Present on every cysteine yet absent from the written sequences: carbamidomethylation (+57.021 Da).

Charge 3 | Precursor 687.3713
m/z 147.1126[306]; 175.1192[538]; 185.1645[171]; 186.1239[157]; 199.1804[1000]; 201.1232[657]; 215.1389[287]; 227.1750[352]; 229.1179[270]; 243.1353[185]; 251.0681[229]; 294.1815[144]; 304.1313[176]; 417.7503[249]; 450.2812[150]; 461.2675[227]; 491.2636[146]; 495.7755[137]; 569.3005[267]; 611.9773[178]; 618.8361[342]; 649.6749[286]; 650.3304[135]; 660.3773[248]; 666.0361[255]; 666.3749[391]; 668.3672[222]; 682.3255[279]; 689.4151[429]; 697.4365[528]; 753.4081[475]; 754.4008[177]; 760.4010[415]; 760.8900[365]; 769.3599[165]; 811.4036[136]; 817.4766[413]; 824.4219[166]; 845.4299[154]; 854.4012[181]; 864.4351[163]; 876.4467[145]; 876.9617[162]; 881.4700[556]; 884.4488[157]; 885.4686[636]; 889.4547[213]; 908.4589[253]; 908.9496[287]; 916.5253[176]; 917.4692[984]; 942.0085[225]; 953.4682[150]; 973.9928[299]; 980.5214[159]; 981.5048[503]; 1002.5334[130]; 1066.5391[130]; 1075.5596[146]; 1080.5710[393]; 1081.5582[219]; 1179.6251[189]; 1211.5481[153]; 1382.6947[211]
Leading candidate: ILGSGLHSSEVVQGM[Oxidation]VFKR
Probability correct: 99%
Other possibilities: -
Modified residues: oxidation on M15
Precursor mass error: +1.8 ppm
Bond coverage: 11 of 18
Neutral mass: 2059.092 Da
Residues whose order the peaks leave open: G3-S4, G5-L6, S8-E10, G14-V16, F17-K18
Peak identities:
199.1804	a2
917.4692	y17^2+
201.1232	internal EV-CO
885.4686	y17-CH4SO^2+
881.4700	y7
175.1192	y1
981.5048	b10
753.4081	y6
760.4010	y13^2+
1080.5710	b11
666.3749	precursor-CH4SO^3+ iso1
227.1750	b2
973.9928	y18^2+
908.9496	y17-NH3^2+
649.6749	y18^3+
229.1179	internal EV
666.0361	precursor-CH4SO^3+
908.4589	y17-H2O^2+
660.3773	b7-H2O
942.0085	y18-CH4SO^2+
1382.6947	y12
1179.6251	b12
611.9773	y17^3+
304.1313	internal GM[Oxidation]V
864.4351	y7-NH3
980.5214	y8
845.4299	y15^2+
450.2812	y3

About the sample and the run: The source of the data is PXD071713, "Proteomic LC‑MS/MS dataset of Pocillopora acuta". The sample comes from Pocillopora acuta. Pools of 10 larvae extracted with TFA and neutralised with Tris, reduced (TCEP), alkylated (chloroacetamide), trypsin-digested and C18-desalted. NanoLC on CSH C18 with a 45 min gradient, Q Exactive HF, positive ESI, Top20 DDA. Sample details: material: whole larvae (pool of 10); time: planula larva. Enzyme used for proteolysis: trypsin. Fragmentation by HCD; spectra measured on Q Exactive HF.